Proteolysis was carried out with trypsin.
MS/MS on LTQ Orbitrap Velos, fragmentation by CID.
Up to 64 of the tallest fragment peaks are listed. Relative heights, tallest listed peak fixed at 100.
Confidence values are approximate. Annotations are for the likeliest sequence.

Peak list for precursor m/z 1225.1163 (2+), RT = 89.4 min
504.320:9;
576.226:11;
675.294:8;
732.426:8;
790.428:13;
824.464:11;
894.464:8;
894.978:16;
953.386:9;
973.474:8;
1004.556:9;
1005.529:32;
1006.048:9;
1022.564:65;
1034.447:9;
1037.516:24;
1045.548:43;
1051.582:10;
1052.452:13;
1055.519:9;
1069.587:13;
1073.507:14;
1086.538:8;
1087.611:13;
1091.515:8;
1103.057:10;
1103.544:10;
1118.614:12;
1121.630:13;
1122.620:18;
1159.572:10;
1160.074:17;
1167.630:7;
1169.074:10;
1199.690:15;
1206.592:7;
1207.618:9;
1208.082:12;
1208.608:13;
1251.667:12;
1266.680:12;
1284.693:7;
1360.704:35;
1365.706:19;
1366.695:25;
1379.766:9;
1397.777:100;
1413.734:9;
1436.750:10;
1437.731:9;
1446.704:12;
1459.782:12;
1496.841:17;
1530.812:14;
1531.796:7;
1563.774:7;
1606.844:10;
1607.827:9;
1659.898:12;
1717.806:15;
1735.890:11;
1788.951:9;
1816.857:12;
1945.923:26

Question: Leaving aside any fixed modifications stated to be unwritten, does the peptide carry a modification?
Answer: No, there is none to report.

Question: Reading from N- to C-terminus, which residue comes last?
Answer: L/I (leucine or isoleucine).

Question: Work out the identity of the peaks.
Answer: y4 (504.320) | y6 +VE (732.426) | y10 (1199.690) | y12 +PT (1397.777) | y13 +V (1496.841) | y14 +Y (1659.898) | y15 +E (1788.951) | y15++ (894.978) | y18++ +SVD (1045.548) | y19++ +D (1103.057) | b8 (953.386) | b9 +V (1052.452) | b13 (1446.704) | b15 +RD (1717.806) | b16 +V (1816.857) | b17 +E (1945.923) | b17++ (973.474) | b18++ +K (1037.516) | b20++ +PF (1159.572) | y12-H2O (1379.766) | y20-NH3++ (1160.074) | b9-H2O (1034.447)

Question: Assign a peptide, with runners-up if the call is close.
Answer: LMDSVDEYVPTPVRDVEKPFL
Reliability: 99%

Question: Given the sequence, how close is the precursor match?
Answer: theoretical_mz=1225.1196; error=-2.7 ppm.

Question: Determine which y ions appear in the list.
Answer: y4, y6, y10, y12, y13, y14, y15, y18 and y19.